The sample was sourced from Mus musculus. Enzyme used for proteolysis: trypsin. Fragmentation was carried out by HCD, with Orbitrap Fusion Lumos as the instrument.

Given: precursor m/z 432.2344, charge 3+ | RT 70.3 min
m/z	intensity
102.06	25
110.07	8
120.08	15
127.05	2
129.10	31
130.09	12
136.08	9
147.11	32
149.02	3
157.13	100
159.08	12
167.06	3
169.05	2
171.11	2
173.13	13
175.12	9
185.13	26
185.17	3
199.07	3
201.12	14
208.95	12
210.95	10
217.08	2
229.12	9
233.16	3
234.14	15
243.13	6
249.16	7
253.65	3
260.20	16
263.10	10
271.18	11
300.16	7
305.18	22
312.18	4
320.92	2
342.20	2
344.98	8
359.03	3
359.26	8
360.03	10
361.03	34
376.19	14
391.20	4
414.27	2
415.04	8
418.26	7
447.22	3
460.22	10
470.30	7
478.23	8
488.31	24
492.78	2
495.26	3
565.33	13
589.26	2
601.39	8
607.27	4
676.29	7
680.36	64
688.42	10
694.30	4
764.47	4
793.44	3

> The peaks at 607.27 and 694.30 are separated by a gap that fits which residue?
That is a gap of 87.03, so it matches serine (S) (residue mass 87.03).

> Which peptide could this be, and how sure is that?
KFDSESLEVLK 99%

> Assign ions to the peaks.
{"y1": 147.11, "y2": 260.20, "y3": 359.26, "y4": 488.31, "y5": 601.39, "y6": 688.42, "b3": 391.20, "b4": 478.23, "b5": 607.27, "b6": 694.30, "y1-H2O": 129.10, "y1-NH3": 130.09, "y4-H2O": 470.30, "b4-H2O": 460.22, "b5-H2O": 589.26, "b6-H2O": 676.29, "int LEV": 342.20, "E immonium": 102.06, "F immonium": 120.08}
Likely co-fragmented peptide: ALDFIASK, charge 2, m/z 432.74; its peaks: b2 185.13, y2 234.14, b3 300.16, y3 305.18, y4 418.26, b4 447.22, y5 565.33, y6 680.36